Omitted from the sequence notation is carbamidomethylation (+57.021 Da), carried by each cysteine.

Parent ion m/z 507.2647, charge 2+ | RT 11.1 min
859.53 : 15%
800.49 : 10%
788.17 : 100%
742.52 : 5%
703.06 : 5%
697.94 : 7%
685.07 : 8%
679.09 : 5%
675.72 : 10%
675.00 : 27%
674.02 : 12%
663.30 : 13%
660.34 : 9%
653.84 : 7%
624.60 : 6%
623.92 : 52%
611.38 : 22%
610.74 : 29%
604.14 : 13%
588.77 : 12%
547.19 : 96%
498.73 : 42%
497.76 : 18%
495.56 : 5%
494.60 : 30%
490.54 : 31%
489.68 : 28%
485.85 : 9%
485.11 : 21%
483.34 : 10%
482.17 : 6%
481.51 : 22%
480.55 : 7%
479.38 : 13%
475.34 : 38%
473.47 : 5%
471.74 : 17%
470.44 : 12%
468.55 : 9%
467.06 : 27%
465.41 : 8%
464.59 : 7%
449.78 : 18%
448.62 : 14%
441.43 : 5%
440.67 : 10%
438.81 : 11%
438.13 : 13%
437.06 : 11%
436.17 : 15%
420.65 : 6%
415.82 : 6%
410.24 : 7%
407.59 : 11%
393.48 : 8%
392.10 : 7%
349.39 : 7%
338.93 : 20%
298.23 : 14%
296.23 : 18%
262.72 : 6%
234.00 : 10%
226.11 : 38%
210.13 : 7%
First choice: PQLQPGM[+15.9949]AR
P(correct): 0.98
PTMs: oxidation on M7 | Elemental formula: C42H72N14O13S | Precursor mass error: +2.4 ppm | Matched intensity: 29% | Measured neutral mass: 1012.515 Da | Stretches of unproven order: P1-Q2, P5-R9
Ions assigned:
859.53 : 15% unknown
800.49 : 10% unknown
788.17 : 100% y7+
742.52 : 5% unknown
703.06 : 5% unknown
697.94 : 7% unknown
685.07 : 8% unknown
679.09 : 5% unknown
675.72 : 10% unknown
675.00 : 27% y6+
674.02 : 12% unknown
663.30 : 13% unknown
660.34 : 9% unknown
653.84 : 7% unknown
624.60 : 6% unknown
623.92 : 52% unknown
611.38 : 22% unknown
610.74 : 29% unknown
604.14 : 13% b6-NH3+
588.77 : 12% unknown
547.19 : 96% y5+
498.73 : 42% unknown
497.76 : 18% unknown
495.56 : 5% unknown
494.60 : 30% unknown
490.54 : 31% unknown
489.68 : 28% unknown
485.85 : 9% unknown
485.11 : 21% unknown
483.34 : 10% unknown
482.17 : 6% unknown
481.51 : 22% unknown
480.55 : 7% unknown
479.38 : 13% unknown
475.34 : 38% unknown
473.47 : 5% unknown
471.74 : 17% unknown
470.44 : 12% unknown
468.55 : 9% unknown
467.06 : 27% b4+
465.41 : 8% unknown
464.59 : 7% unknown
449.78 : 18% unknown
448.62 : 14% unknown
441.43 : 5% unknown
440.67 : 10% unknown
438.81 : 11% unknown
438.13 : 13% unknown
437.06 : 11% unknown
436.17 : 15% unknown
420.65 : 6% unknown
415.82 : 6% unknown
410.24 : 7% unknown
407.59 : 11% unknown
393.48 : 8% unknown
392.10 : 7% unknown
349.39 : 7% unknown
338.93 : 20% b3+
298.23 : 14% unknown
296.23 : 18% unknown
262.72 : 6% unknown
234.00 : 10% unknown
226.11 : 38% b2+
210.13 : 7% unknown

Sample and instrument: Peptides were produced with trypsin as the protease. These are CID spectra acquired on LTQ Orbitrap. Low-resolution MS/MS; allow 0.5 m/z on fragment masses.